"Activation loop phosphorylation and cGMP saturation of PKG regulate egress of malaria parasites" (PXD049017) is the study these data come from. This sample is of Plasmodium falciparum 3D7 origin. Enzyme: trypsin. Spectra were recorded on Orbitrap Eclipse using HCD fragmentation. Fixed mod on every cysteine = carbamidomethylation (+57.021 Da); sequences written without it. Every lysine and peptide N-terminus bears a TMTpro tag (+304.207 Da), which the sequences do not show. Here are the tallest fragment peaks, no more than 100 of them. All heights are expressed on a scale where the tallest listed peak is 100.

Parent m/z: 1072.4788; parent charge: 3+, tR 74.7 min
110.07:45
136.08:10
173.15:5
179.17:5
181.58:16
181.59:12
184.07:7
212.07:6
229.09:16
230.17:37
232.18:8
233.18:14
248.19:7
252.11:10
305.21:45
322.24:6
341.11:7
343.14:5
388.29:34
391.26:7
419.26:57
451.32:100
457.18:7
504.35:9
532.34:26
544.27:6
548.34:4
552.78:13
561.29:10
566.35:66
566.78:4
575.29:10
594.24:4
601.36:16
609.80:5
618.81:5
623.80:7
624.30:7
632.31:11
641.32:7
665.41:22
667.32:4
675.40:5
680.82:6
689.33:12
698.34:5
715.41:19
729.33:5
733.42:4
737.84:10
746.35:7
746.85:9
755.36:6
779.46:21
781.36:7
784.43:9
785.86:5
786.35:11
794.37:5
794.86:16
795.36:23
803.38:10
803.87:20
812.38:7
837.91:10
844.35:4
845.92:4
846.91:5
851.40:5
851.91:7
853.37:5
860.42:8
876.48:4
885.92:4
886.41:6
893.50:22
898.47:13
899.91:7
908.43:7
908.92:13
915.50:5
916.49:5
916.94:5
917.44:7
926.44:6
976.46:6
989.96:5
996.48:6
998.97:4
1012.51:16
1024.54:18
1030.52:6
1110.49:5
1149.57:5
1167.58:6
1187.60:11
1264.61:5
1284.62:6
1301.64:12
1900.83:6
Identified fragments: y1+ = 451.32; y2+ = 566.35; y3+ = 665.41; y4+ = 779.46; y5+ = 893.50; y6+ = 1024.54; b1+ = 419.26; b2+ = 532.34; b4+ = 733.42; y2-H2O+ = 548.34; y5-NH3+ = 876.48; b3-H2O+ = 601.36; b4-H2O+ = 715.41; b6-H3PO4+ = 916.49; b7-H3PO4+ = 1030.52; b7-H2O+ = 1110.49; b8-H3PO4+ = 1167.58; b9-H3PO4++ = 641.32; b10-H3PO4++ = 698.34; b11-H3PO4++ = 755.36; b12-H3PO4++ = 812.38; a1+ = 391.26; a2+ = 504.35; int. NN = 229.09; int. NH = 252.11; int. NNN = 343.14; int. NNNN = 457.18; immonium H = 110.07; immonium Y = 136.08; tag ion = 305.21
First choice: NLSNS(ph)NNHNNNNINY(ph)MNNVDK, 0.80 / NLS(ph)NSNNHNNNNINY(ph)MNNVDK, 0.20
Taxon: Plasmodium falciparum; Measured neutral mass: 3214.415 Da